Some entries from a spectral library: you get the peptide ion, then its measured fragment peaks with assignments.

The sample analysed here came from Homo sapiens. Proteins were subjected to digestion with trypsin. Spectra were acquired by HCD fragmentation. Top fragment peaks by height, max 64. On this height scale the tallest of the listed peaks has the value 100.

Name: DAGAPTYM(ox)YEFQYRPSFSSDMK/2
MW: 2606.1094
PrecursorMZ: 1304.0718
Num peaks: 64
129.103 25 y1-18
130.087 8 y1-17
136.076 13 Y immonium
147.114 26 y1
159.078 20 a2
171.114 9 internal PT-28
181.098 18 internal PT-18
187.072 41 b2
199.073 8
199.109 13 internal PT
216.137 8
228.100 8
244.094 100 b3
278.155 92 y2
287.138 9 a4
315.132 36 b4
344.163 14 internal PTY-18
362.176 10 internal PTY
393.184 9 y3
445.213 10
477.203 8
480.216 9 y4
509.213 18 internal PTYM(ox)
567.247 15 y5
621.258 12 internal PSFSSD
658.286 11 b7-18
672.273 8 internal PTYM(ox)Y
676.301 12 b7
714.321 8 y6
777.358 7
898.399 33 y8
1008.439 13
1008.937 31
1016.965 10
1054.505 22 y9
1106.500 11
1115.010 61 y18-64^2+
1138.007 11 y18-18^2+
1138.998 13
1147.008 54 y18^2+
1179.027 9
1180.037 10
1184.020 7
1211.039 9 y20^2+
1214.560 16 y21-64^2+
1215.549 25
1217.569 18 y10
1218.566 18 y10 isotope
1246.551 16 y21^2+
1263.069 8
1264.084 13
1272.079 76 parent-64^2+
1295.058 9 parent-18^2+
1295.570 18 parent-17^2+
1345.625 19 y11
1492.704 16 y12
1493.682 15
1621.746 10 y13
1622.724 7
1784.798 15 y14
1867.828 12
1931.828 8 y15
1951.871 7
2330.937 8
Confidence in the match: 99%